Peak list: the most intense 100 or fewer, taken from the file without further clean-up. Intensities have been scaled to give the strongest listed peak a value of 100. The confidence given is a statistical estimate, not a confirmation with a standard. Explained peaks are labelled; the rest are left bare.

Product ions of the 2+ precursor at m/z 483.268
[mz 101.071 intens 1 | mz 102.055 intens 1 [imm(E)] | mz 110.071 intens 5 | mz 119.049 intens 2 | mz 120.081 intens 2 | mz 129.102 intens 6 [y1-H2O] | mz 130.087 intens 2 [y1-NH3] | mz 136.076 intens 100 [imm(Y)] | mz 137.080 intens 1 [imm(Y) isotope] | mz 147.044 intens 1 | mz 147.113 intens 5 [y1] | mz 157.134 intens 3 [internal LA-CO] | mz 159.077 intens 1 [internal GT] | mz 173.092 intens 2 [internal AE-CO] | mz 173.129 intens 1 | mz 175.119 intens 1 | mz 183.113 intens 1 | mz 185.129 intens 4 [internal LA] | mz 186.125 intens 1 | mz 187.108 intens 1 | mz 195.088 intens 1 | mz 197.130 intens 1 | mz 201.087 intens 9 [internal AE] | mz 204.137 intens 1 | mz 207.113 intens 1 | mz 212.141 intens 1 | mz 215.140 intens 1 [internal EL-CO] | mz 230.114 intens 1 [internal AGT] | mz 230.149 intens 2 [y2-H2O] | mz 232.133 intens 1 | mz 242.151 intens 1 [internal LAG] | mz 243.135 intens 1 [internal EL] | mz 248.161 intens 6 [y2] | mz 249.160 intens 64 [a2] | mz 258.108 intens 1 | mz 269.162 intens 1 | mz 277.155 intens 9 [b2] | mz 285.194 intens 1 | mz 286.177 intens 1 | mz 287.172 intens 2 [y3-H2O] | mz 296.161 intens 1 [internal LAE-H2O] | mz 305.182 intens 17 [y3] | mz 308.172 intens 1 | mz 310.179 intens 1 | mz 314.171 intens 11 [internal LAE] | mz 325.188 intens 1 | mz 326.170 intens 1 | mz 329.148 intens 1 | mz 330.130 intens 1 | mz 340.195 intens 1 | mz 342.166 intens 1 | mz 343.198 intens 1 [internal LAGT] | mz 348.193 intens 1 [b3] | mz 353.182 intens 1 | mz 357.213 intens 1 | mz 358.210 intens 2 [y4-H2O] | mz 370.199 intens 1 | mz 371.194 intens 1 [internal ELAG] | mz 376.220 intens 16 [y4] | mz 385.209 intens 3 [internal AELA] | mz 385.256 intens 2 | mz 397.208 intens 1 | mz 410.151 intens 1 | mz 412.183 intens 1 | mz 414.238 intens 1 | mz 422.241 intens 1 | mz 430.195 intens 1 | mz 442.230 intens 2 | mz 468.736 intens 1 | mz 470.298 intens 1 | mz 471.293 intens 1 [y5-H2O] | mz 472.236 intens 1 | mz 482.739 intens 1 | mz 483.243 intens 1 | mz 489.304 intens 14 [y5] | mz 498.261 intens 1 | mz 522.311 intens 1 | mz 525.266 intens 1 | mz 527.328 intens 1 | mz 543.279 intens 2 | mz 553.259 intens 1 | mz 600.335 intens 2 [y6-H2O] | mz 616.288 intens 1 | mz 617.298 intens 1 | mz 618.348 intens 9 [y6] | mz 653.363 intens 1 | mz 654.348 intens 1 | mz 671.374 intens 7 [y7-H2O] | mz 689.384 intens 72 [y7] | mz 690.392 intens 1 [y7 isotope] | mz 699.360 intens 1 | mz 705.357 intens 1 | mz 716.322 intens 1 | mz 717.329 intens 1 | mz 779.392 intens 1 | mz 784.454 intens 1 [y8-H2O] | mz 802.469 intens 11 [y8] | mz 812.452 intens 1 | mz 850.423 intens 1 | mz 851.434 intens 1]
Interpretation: YLAELAGTK
How sure: very high
Modifications: none | Molecular formula: C44H72N10O14 | Calculated mass: 964.5229 Da | Matched intensity: 87% | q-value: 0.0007 | Observed mass: 964.521 Da | Stretches of unproven order: none

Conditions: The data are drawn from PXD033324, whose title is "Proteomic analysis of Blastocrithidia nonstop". Proteomic analysis of the trypanosomatid Blastocrithidia nonstop (strain p57), which uses an unusual genetic code, was carried out to confirm that in-frame stop codons are translated. there are no comparison groups. Experimental condition: organism: Blastocrithidia nonstop; strain: p57; material: cells; extract: tryptic peptides (FASP). Proteolytic enzyme: trypsin. Fragment spectra were generated by HCD and measured on LTQ Orbitrap Elite.